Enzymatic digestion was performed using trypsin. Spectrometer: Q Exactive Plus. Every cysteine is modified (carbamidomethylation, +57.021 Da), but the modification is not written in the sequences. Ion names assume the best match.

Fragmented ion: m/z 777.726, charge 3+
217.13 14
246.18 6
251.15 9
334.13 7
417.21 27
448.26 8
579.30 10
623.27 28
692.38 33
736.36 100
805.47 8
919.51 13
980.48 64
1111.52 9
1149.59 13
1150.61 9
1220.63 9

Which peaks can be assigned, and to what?
y2 +VK at 246.18; y4 +AM at 448.26; y5 +M at 579.30; y6 +I at 692.38; y7 +I at 805.47; y8 +N at 919.51; y10 +TE at 1149.59; y11 +A at 1220.63; b2 +HI at 251.15; b5 +NEE at 623.27; b6 +L at 736.36; b7 2+ +P at 417.21; b8 +F at 980.48; b9 +M at 1111.52; int MAM at 334.13

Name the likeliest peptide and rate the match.
1. HINEELPFMATENIIMAMVK (0.99)

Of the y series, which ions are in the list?
y2, y4, y5, y6, y7, y8, y10 and y11.

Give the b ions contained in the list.
b2, b5, b6, b7, b8 and b9.